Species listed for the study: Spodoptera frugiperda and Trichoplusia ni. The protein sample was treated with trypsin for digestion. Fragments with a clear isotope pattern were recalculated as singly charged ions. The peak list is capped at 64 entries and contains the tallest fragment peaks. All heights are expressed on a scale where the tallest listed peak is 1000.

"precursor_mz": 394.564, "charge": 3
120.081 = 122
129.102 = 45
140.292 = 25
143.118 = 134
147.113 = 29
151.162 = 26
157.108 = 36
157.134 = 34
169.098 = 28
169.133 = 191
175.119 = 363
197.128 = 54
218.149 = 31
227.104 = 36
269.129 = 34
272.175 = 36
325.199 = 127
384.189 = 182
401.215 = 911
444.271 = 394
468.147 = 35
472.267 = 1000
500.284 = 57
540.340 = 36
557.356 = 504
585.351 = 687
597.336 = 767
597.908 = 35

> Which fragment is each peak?
immonium F	120.081
y1-18	157.108
internal PA	169.098
internal PV-28	169.133
y1	175.119
internal PV	197.128
internal PE	227.104
b3	325.199
y3-17	384.189
y3	401.215
a4	444.271
b4	472.267
y4	500.284
a5	557.356
b5	585.351
y5	597.336

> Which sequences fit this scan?
RPAFIPVPER
Match confidence: 0.99

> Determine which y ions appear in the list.
y1, y3, y4 and y5.

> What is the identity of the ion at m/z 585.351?
m/z 585.351 corresponds to b5, i.e. the first 5 residues (RPAFI), charge 1+.

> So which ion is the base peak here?
The annotation at m/z 472.267 is b4, which stands for the first 4 residues (RPAF), charge 1+.

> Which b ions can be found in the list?
b3, b4 and b5.